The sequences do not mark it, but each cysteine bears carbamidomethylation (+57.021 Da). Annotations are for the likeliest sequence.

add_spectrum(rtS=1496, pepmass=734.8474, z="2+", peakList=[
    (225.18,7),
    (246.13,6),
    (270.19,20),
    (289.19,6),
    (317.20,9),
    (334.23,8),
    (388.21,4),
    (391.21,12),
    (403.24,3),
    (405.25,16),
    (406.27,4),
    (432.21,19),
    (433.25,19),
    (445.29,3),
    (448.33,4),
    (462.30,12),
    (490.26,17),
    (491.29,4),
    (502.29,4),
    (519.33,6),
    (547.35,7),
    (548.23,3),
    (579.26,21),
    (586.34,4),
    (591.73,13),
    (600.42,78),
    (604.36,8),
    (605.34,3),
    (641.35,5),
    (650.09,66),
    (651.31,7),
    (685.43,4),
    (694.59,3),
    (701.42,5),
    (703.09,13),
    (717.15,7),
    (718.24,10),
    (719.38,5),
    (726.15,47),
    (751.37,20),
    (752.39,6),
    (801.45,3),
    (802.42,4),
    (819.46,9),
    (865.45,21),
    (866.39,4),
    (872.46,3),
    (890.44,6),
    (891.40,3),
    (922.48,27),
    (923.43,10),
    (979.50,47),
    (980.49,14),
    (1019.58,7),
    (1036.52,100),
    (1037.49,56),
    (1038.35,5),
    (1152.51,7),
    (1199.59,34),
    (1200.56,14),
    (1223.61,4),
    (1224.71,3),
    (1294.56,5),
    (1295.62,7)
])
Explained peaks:
- 246.13: y2+
- 317.20: y3+
- 432.21: y4+
- 579.26: y5+
- 751.37: y7+
- 865.45: y8+
- 922.48: y9+
- 979.50: y10+
- 1036.52: y11+
- 1199.59: y12+
- 600.42: y12++
- 650.09: y13++
- 685.43: y14++
- 270.19: b3+
- 433.25: b4+
- 490.26: b5+
- 547.35: b6+
- 604.36: b7+
- 718.24: b8+
- 819.46: b9+
- 890.44: b10+
- 1152.51: b12+
- 1223.61: b13+
- 1294.56: b14+
- 586.34: b7-H2O+
- 701.42: b8-NH3+
- 801.45: b9-H2O+
- 802.42: b9-NH3+
- 872.46: b10-H2O+
- 405.25: a4+
- 462.30: a5+
- 519.33: a6+
- 726.15: parent-H2O++
- 491.29: b5+ iso1
- 548.23: b6+ iso1
- 605.34: b7+ iso1
- 719.38: b8+ iso1
- 752.39: y7+ iso1
- 866.39: y8+ iso1
- 891.40: b10+ iso1
- 923.43: y9+ iso1
- 980.49: y10+ iso1
- 1200.56: y12+ iso1
- 1224.71: b13+ iso1
Possible peptides:
- VAVYGGGNTAM(ox)DAAR	99%
Chemical formula: C60H97N19O22S
Cleavages seen: 14 of 14
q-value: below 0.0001
Residues whose order the peaks leave open: none

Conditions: The sample comes from Cutibacterium granulosum DSM 20700. enzyme=trypsin. Which instrument and fragmentation? Orbitrap Fusion Lumos and CID. Fragment tolerance: 0.5 m/z.